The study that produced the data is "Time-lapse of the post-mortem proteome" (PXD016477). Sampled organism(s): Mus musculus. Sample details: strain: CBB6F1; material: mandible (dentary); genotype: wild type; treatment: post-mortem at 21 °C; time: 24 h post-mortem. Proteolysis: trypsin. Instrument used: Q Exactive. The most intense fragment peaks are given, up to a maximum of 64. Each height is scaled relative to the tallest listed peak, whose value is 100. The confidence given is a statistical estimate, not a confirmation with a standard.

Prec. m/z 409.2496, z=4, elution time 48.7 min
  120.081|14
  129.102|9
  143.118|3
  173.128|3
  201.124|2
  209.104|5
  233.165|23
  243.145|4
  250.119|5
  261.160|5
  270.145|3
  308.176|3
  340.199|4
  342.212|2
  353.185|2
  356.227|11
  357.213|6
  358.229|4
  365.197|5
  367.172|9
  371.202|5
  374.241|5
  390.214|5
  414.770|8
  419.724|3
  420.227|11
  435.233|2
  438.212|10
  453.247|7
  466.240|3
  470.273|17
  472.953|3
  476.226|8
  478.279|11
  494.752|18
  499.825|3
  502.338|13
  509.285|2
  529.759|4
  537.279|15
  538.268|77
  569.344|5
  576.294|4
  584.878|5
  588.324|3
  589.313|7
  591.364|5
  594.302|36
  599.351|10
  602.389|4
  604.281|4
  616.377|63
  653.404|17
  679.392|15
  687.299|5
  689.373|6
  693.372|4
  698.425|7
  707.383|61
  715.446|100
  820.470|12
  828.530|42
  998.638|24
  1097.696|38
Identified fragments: y1-H2O 129.102, a2 173.128, b2 201.124, int HA 209.104, int NK 243.145, int VNK 342.212, y3-H2O 356.227, y3-NH3 357.213, y6²⁺ 358.229, int HAVG 365.197, int TQH 367.172, int NKQ 371.202, y3 374.241, y7²⁺ 414.770, int TQHA 438.212, b4 466.240, int VNKQ 470.273, y9²⁺ 499.825, y4 502.338, a5 509.285, b5 537.279, y11²⁺ 584.878, y5-NH3 599.351, y5 616.377, y12²⁺ 653.404, b7 693.372, y6-NH3 698.425, y6 715.446, y7 828.530, y9 998.638, y10 1097.696
Leading candidate: VTQHAVGIIVNKQVK (prob. 99%)
Formula: C73H128N22O20; Monoisotopic mass: 1632.9675 Da; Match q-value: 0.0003; From protein: Large ribosomal subunit protein eL21 (Rpl21, O09167); Protein positions: 67-81; Measured neutral mass: 1632.969 Da; Termini: one end was not made by the enzyme; Residues the ladder does not order: V1-T2, Q13-K15